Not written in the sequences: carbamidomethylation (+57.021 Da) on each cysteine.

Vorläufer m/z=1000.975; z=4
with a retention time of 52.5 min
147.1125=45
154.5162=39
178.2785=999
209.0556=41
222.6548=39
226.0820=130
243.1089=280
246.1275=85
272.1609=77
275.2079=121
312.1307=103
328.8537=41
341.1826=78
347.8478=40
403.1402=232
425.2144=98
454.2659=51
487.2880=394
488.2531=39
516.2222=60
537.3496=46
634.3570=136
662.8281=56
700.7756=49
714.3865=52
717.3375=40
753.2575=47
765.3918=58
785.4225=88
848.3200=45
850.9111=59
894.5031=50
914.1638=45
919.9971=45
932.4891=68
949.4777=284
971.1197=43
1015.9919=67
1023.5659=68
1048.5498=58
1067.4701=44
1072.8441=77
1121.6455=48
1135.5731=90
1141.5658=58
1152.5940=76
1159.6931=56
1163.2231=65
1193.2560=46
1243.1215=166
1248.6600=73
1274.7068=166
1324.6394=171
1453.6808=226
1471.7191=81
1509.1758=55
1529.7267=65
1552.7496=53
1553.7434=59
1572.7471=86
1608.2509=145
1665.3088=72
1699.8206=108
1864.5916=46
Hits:
  NQCLSAIASDAEQEPKIDPYAFVEGDEEFLFPDKK, probability 0.90
Chemical formula: C178H266N42O61S; Share of listed intensity explained: 41%; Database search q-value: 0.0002; From protein: Mediator of RNA polymerase II transcription subunit 13 (MED13, Q9UHV7); Residues the ladder does not order: N1-Q2, S5-D18, P19-A21, G25-D26, F29-L30, P32-D33
Fragment assignments:
  147.1125 y1
  275.2079 y2
  487.2880 y4
  634.3570 y5
  894.5031 y7
  1152.5940 y9
  1324.6394 y11
  662.8281 y11²⁺
  1453.6808 y12
  1552.7496 y13
  1699.8206 y14
  1015.9919 y17²⁺
  243.1089 b2
  403.1402 b3
  516.2222 b4
  1135.5731 y9-NH3
  226.0820 b2-NH3
  272.1609 internal LSA
  341.1826 internal PDK
  454.2659 internal PKID
  488.2531 internal FPDK
  714.3865 internal PKIDPY
  1553.7434 y13 13C

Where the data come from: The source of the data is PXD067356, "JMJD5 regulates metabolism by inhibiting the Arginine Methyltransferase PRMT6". Species in the dataset: Homo sapiens and Mus musculus. Sample details: genotype: JMJD5 wild type. The proteins had been digested by trypsin. Setup: Orbitrap Fusion Lumos, HCD.